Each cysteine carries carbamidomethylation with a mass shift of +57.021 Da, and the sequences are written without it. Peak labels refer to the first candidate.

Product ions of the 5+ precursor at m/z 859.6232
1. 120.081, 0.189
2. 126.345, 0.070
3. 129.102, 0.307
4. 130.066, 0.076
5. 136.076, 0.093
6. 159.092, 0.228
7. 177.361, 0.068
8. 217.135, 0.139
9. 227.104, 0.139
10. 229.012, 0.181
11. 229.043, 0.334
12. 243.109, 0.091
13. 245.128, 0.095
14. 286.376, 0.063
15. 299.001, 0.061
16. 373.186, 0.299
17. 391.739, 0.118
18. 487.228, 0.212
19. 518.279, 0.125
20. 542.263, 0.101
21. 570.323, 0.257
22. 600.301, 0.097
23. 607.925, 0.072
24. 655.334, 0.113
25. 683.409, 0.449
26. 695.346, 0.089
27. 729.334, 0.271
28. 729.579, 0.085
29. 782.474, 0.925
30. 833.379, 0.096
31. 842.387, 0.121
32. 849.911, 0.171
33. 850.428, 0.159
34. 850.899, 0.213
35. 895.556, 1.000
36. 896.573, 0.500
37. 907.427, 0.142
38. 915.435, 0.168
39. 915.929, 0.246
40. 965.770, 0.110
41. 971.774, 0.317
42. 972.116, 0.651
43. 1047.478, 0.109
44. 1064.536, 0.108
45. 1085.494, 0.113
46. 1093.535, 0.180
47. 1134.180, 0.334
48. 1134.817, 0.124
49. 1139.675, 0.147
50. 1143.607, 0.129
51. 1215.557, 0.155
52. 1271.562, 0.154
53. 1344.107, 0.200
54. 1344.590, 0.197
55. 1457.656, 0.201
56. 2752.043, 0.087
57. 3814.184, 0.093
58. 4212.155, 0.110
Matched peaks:
  518.279 y4
  655.334 y5 +H
  542.263 y8^2 +WNQ
  849.911 y14^2
  915.435 y15^2 +M
  1093.535 y18^2 +GWL
  1215.557 y20^2 +DE
  1344.107 y22^2 +EQ
  971.774 y24^3 +PE
  570.323 b6
  683.409 b7 +L
  782.474 b8 +V
  391.739 b8^2
  895.556 b9 +I
  1139.675 b11 +PF
  120.081 b3-H2O^2
  217.135 PF-CO internal
  227.104 PE internal
  243.109 QN internal
  245.128 PF internal
  373.186 PFQ internal
  487.228 PFQN internal
  159.092 imm. W
  915.929 y15^2 iso1
  972.116 y24^3 iso1
Peptide call: KAGDVVLVIPFQNPEEQDEGWLMGVKESDWNQHKELE
Certainty: probable
Elemental formula: C191H289N49O62S; Monoisotopic mass: 4293.0688 Da; Mass error: +2.5 ppm; Cleavages seen: 14 of 36; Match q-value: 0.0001; Protein: Myc box-dependent-interacting protein 1 (BIN1, O00499); Location: 542-578; Taxon: Homo sapiens; Neutral mass: 4293.080 Da

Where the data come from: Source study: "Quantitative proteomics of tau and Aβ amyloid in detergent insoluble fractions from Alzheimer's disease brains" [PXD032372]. Taxon: Homo sapiens. Experimental condition: material: frontal cortex; clinical group: Alzheimer's disease. The digesting enzyme was Lys-N. Instrument = Orbitrap Eclipse; fragmentation = HCD.